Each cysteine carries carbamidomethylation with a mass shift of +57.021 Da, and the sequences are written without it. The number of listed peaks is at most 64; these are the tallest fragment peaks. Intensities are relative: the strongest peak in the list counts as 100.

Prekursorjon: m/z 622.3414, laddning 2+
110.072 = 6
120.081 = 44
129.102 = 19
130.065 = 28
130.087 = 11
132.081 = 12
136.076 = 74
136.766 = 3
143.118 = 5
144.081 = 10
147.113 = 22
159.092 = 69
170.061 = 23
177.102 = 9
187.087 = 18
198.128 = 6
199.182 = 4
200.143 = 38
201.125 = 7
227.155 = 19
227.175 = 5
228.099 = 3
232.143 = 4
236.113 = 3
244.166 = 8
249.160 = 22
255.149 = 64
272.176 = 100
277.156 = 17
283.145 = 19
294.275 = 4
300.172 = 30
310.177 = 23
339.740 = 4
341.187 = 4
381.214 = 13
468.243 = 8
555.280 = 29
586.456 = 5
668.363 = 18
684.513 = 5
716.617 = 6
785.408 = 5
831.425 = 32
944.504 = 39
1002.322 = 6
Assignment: WLLYLSSAYK [0.99]
Formula: C62H90N12O15 | From protein: Lipoprotein (TPE_2204, S6A1H5) | Protein positions: 113-122 | Measured neutral mass: 1242.668 Da | Residues whose order the peaks leave open: W1-L2
Peak identities:
| m/z | ion |
|---|---|
| 147.11 | y1 +K |
| 310.18 | y2 +Y |
| 381.21 | y3 +A |
| 468.24 | y4 +S |
| 555.28 | y5 +S |
| 668.36 | y6 +L |
| 831.43 | y7 +Y |
| 944.50 | y8 +L |
| 300.17 | b2 +WL |
| 129.10 | y1-H2O |
| 130.09 | y1-NH3 |
| 272.18 | a2 |
| 199.18 | internal-LL-CO |
| 201.13 | internal-LS |
| 227.18 | internal-LL |
| 249.16 | internal-LY-CO |
| 277.16 | internal-LY |
| 136.08 | immonium Y |
| 159.09 | immonium W |

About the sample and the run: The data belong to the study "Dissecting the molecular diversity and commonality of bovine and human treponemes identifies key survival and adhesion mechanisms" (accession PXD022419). The protease here was trypsin. Instrument = Q Exactive.